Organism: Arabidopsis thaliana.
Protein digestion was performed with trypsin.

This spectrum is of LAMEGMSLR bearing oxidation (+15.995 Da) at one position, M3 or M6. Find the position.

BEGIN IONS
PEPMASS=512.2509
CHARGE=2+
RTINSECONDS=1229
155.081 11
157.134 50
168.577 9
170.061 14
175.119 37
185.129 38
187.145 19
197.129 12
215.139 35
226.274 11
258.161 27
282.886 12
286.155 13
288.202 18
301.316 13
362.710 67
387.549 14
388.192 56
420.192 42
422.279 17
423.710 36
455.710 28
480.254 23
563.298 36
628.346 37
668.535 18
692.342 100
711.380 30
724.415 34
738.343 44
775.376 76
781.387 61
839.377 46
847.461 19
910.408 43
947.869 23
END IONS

Result: site M3, LAM(+15.99)EGMSLR. Judged by y5 at 563.298 and y6 at 692.342, the fit is to M3 and not to M6.

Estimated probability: 0.99
Explained peaks: 692.342 y6; 775.376 y7-CH4SO; 388.192 y7-CH4SO^2; 157.134 a2; 839.377 y7; 910.408 y8; 420.192 y7^2; 185.129 b2; 175.119 y1; 563.298 y5; 423.710 y8-CH4SO^2; 455.710 y8^2; 480.254 precursor-CH4SO^2; 288.202 y2